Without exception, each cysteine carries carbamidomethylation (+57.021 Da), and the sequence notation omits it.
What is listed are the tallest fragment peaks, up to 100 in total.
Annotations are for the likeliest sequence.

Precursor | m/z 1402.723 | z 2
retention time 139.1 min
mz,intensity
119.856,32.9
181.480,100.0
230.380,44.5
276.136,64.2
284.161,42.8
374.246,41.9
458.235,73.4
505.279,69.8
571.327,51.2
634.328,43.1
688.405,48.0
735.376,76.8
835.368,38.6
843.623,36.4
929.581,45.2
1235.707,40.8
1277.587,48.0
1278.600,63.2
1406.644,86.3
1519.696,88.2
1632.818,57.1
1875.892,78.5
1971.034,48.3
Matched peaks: 374.246: y3; 505.279: y4; 634.328: y5; 735.376: y6; 1277.587: y11; 1406.644: y12; 1632.818: y14; 1875.892: y16; 276.136: b3; 688.405: b7; 458.235: b5-H2O; 571.327: b6-H2O; 1278.600: y11 iso1
Possible sequences:
1. FAGLSLVQLNELLEDEGQLTEMVQK, probability 0.90
Modified residues: none
Molecular formula: C123H202N30O42S
Monoisotopic mass: 2803.4314 Da
Matched intensity: 61%
Cleavages seen: 10 of 24
Taxon: Homo sapiens
Observed mass: 2803.431 Da

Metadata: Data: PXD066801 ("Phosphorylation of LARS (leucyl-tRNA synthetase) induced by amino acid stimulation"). The sample material stems from Homo sapiens. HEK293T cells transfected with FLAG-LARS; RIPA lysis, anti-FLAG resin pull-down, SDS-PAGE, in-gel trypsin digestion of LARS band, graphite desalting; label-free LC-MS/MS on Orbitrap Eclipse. Recorded for this sample: strain: HEK293T; material: cells; genotype: overexpression of FLAG-tagged LARS; extract: anti-FLAG affinity purification, in-gel digest of LARS band. Proteins were proteolysed with trypsin. Note that the instrument was Orbitrap Eclipse.